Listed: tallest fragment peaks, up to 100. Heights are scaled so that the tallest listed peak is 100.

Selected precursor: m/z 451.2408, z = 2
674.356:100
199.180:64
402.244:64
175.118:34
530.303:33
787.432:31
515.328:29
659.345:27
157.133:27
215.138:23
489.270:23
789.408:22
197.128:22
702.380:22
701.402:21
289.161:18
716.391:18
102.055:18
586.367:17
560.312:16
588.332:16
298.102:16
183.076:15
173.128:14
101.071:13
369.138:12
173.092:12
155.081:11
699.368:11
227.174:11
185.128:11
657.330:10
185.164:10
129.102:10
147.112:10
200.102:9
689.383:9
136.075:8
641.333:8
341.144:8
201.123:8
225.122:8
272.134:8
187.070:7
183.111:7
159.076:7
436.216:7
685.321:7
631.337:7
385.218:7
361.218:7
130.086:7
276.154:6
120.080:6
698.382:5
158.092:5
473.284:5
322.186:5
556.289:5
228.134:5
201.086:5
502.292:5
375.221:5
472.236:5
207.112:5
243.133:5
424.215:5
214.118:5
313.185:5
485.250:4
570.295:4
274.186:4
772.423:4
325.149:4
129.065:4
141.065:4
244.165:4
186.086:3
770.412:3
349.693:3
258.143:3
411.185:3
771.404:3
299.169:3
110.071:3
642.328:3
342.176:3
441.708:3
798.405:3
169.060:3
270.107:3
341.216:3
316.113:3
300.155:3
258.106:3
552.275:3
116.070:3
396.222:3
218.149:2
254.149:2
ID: EADAILNR 90%; ELEGALNR 5%
More than one peptide fits the precursor and some of the fragments.
Mods: none
Error: +0.6 ppm
Intensity explained: 24%
Bond coverage: 7 of 7
Protein: Transcription termination/antitermination protein NusG (nusG, Q9KV35)
Residues: 107-114
Species: Vibrio cholerae
Stretches of unproven order: none
Peak labels, taking the likeliest candidate:
mz,ion
175.118,y(1)
289.161,y(2)
402.244,y(3)
515.328,y(4)
586.367,y(5)
772.423,y(7)
201.086,b(2)
316.113,b(3)
158.092,y(1)-NH3
272.134,y(2)-NH3
385.218,y(3)-NH3
183.076,b(2)-H2O
298.102,b(3)-H2O
369.138,b(4)-H2O
102.055,a(1)
173.092,a(2)
258.106,int. ADA
300.155,int. DAI
341.216,int. ILN

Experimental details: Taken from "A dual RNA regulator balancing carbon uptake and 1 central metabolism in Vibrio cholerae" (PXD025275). The sample derives from Vibrio cholerae O1 biovar El Tor str. N16961. Anti-FLAG co-immunoprecipitation from mid-log LB cultures; SP3 cleanup, reduction, alkylation, trypsin digestion; nanoLC on Acclaim PepMap C18 (50 cm) coupled to Q Exactive Plus; Proteome Discoverer SequestHT search. Conditions of this sample: material: cell lysate immunoprecipitate; genotype: wild type with empty vector control; treatment: anti-FLAG pull-down; medium: LB; time: mid-log phase. The protease used was trypsin. Fragmentation: HCD; instrument: Q Exactive Plus.